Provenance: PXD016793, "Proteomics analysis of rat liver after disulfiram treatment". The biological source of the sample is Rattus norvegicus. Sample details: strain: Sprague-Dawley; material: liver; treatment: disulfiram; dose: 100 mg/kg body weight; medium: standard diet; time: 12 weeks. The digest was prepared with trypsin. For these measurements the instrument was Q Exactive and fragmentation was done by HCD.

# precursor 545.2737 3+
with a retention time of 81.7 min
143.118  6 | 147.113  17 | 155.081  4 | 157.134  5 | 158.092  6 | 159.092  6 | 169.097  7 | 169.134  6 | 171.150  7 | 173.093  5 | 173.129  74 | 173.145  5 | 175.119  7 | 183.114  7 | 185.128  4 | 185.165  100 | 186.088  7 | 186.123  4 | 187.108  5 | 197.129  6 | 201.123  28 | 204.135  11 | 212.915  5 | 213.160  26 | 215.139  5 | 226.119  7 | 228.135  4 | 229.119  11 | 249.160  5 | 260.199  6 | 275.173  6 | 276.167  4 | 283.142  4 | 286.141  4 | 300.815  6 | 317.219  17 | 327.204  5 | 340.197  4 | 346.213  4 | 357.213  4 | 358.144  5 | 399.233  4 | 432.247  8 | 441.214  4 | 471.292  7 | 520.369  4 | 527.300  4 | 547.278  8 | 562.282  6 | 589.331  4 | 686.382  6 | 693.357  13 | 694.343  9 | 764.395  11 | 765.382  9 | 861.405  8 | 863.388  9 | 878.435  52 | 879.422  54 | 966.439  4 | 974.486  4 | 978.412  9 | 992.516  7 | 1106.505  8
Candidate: SLEVVKDWDSEAAGK
Estimated confidence: near certain
Elemental formula: C71H112N18O26 | Theoretical neutral mass: 1632.7995 Da | Precursor error: -0.1 ppm | Order not shown by the fragments: S1-L2, E3-V5, W8-D9, S10-E11
Annotation:
143.118  6 "?" | 147.113  17 "y1" | 155.081  4 "?" | 157.134  5 "?" | 158.092  6 "?" | 159.092  6 "imm W" | 169.097  7 "?" | 169.134  6 "?" | 171.150  7 "?" | 173.093  5 "?" | 173.129  74 "a2" | 173.145  5 "?" | 175.119  7 "?" | 183.114  7 "b2-H2O" | 185.128  4 "?" | 185.165  100 "?" | 186.088  7 "?" | 186.123  4 "y2-H2O" | 187.108  5 "y2-NH3" | 197.129  6 "?" | 201.123  28 "b2" | 204.135  11 "y2" | 212.915  5 "?" | 213.160  26 "?" | 215.139  5 "?" | 226.119  7 "?" | 228.135  4 "?" | 229.119  11 "?" | 249.160  5 "?" | 260.199  6 "?" | 275.173  6 "y3" | 276.167  4 "?" | 283.142  4 "?" | 286.141  4 "?" | 300.815  6 "?" | 317.219  17 "?" | 327.204  5 "?" | 340.197  4 "?" | 346.213  4 "y4" | 357.213  4 "?" | 358.144  5 "?" | 399.233  4 "?" | 432.247  8 "?" | 441.214  4 "?" | 471.292  7 "?" | 520.369  4 "?" | 527.300  4 "?" | 547.278  8 "?" | 562.282  6 "y6" | 589.331  4 "?" | 686.382  6 "?" | 693.357  13 "?" | 694.343  9 "?" | 764.395  11 "?" | 765.382  9 "y14-NH3++" | 861.405  8 "?" | 863.388  9 "y8" | 878.435  52 "?" | 879.422  54 "?" | 966.439  4 "?" | 974.486  4 "?" | 978.412  9 "y9" | 992.516  7 "?" | 1106.505  8 "y10"